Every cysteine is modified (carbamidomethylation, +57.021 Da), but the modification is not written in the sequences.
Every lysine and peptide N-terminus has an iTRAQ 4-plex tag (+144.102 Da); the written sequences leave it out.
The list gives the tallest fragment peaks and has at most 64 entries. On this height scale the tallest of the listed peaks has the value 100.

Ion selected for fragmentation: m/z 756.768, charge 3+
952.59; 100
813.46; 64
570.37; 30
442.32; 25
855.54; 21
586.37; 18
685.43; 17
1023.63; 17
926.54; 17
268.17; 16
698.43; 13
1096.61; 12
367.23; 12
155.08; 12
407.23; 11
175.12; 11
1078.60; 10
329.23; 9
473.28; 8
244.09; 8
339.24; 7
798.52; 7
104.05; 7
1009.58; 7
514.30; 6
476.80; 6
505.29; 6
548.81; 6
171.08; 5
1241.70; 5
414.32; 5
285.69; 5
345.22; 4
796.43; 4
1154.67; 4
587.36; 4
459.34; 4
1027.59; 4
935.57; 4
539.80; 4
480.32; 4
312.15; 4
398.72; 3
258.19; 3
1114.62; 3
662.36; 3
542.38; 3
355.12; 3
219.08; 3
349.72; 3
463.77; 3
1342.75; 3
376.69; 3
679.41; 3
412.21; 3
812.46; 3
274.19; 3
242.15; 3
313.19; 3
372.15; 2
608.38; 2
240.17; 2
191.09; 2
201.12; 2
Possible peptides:
  LALQQDLTSMAPGLVIQAVR (very high)
Formula: C97[13C]3H174N27[15N]O29S
Monoisotopic mass: 2267.2793 Da
Share of listed intensity explained: 83%
Backbone bonds with an ion: 19 of 19
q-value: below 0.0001
Measured neutral mass: 2267.282 Da
Stretches of unproven order: none
Explained peaks: 175.12 = y1, 274.19 = y2, 345.22 = y3, 473.28 = y4, 586.37 = y5, 685.43 = y6, 798.52 = y7, 855.54 = y8, 952.59 = y9, 476.80 = y9(2+), 1023.63 = y10, 1154.67 = y11, 1241.70 = y12, 1342.75 = y13, 258.19 = b1, 329.23 = b2, 442.32 = b3, 570.37 = b4, 698.43 = b5, 813.46 = b6, 926.54 = b7, 1027.59 = b8, 1114.62 = b9, 935.57 = y9-NH3, 796.43 = b6-NH3, 1009.58 = b8-H2O, 1096.61 = b9-H2O, 414.32 = a3, 542.38 = a4, 155.08 = int PG, 191.09 = int SM-CO, 219.08 = int SM, 242.15 = int LQ, 244.09 = int QD, 268.17 = int PGL, 313.19 = int ALQ, 367.23 = int PGLV, 372.15 = int QQD, 480.32 = int PGLVI, 608.38 = int PGLVIQ, 104.05 = imm(M)

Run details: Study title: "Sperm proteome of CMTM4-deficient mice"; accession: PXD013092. The sample originates from Mus musculus. Recorded for this sample: material: sperm; itraq mix: Cmtm4 knockout and wild type. Protein digestion was performed with trypsin. The mass spectrometer used for acquisition was Q Exactive.